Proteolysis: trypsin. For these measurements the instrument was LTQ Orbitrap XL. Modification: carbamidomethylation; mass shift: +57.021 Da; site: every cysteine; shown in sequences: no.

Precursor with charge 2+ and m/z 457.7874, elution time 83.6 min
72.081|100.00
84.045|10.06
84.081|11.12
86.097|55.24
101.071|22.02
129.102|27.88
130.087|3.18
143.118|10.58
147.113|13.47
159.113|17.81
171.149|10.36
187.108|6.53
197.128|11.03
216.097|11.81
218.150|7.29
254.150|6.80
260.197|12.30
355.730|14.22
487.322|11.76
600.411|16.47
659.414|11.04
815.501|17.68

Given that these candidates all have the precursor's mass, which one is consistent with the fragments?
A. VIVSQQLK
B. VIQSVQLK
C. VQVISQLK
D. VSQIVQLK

D. The number of matched b and y ions is 3 for A, 4 for B, 3 for C and 6 for D.

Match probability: 0.99
Peaks accounted for: 72.08: imm V, 84.05: imm Q-NH3, 84.08: imm K-NH3, 86.10: imm L/I, 101.07: imm Q, 129.10: y1-H2O, 130.09: y1-NH3, 147.11: y1, 159.11: a2, 187.11: b2, 216.10: int. SQ, 260.20: y2, 487.32: y4, 600.41: y5, 815.50: y7